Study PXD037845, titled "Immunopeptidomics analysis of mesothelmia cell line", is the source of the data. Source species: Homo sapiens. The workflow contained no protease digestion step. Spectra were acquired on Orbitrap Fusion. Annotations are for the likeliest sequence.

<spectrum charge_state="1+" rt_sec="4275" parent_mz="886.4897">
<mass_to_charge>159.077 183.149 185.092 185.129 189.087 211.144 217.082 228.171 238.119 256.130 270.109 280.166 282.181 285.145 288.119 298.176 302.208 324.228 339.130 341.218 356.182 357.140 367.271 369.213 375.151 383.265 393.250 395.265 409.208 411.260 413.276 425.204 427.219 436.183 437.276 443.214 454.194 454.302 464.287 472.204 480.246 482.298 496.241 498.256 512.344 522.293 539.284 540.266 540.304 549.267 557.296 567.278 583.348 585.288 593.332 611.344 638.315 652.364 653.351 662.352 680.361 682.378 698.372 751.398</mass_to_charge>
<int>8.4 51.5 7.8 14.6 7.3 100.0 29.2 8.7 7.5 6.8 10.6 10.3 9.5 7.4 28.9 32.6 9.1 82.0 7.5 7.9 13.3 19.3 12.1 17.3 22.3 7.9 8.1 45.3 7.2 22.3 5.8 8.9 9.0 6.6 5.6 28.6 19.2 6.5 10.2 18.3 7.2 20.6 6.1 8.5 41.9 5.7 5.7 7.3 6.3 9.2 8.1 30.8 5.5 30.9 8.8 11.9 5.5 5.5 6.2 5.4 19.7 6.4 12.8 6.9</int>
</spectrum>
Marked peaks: {"189.09": "a2+", "217.08": "b2+", "238.12": "int(ASP-H2O)", "256.13": "int(ASP)", "280.17": "int(SPL-H2O)", "288.12": "b3+", "298.18": "int(SPL)", "302.21": "y3+", "324.23": "int(PLL)", "357.14": "b4-H2O+", "369.21": "int(ASPL)", "375.15": "b4+", "395.27": "int(PLLA)", "411.26": "int(SPLL)", "454.19": "b5-H2O+", "472.20": "b5+", "512.34": "y5+", "557.30": "a6+", "567.28": "b6-H2O+", "585.29": "b6+", "680.36": "b7-H2O+", "698.37": "b7+", "751.40": "b8-H2O+"}
Hits:
* SEASPLLAV	0.99
Mods: none
Calculated mass: 885.4807 Da
Precursor error: +1.9 ppm
Explained intensity: 52%
Cleavages seen: 6 of 8
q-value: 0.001
Source protein: Alsin (ALS2, Q96Q42)
Position in protein: 142-150